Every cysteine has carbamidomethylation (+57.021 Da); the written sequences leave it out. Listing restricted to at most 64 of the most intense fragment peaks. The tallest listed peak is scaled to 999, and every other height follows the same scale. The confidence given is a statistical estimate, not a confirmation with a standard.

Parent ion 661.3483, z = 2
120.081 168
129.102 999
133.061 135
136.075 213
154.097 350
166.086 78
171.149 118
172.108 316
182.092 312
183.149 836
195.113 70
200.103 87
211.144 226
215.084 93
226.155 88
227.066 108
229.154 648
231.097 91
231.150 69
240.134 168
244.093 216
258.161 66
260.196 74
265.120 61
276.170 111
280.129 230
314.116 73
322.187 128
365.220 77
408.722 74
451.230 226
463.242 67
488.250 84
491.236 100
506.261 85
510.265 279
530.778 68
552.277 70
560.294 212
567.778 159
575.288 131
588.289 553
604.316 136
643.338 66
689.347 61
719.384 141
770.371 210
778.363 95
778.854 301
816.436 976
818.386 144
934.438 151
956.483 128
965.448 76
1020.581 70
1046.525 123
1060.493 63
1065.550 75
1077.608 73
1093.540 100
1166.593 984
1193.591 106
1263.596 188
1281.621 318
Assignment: KFTEPPQQHPL
Probability: 99%
Molecular formula: C61H92N16O17 | Explained intensity: 31% | Cleavages seen: 6 of 10 | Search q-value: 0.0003 | Protein's organism: Caenorhabditis elegans | Observed mass: 1320.682 Da | Order not fixed by the main ion series: T3-E4, P6-Q8, P10-L11
Annotation:
| m/z | ion |
|---|---|
| 120.08 | imm. F |
| 211.14 | y2-H2O |
| 229.15 | y2 |
| 258.16 | b2-H2O |
| 276.17 | b2 |
| 408.72 | y7 2+ |
| 451.23 | int(PPQQ) |
| 488.25 | b4-H2O |
| 491.24 | int(PQQH) |
| 506.26 | b4 |
| 588.29 | y10-H2O 2+ |
| 719.38 | y6 |
| 816.44 | y7 |
| 956.48 | b8 |
| 1046.53 | y9 |
| 1065.55 | a9 |
| 1093.54 | b9 |
| 1193.59 | y10 |

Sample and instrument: Species sampled: Caenorhabditis elegans. The sample: strain: syp-4::ha(ie29); gfp::cosa-1(meIs8); genotype: HA-tagged SYP-4, GFP-tagged COSA-1; material: meiotic nuclei from germline; time: young adult (48 hours after L1); medium: peptone-enriched nematode growth medium with E. coli OP50; treatment: bait: anti-HA antibody (SYP-4::HA); extract: anti-HA immunoprecipitation, in-gel digestion. The proteins were cleaved with chymotrypsin.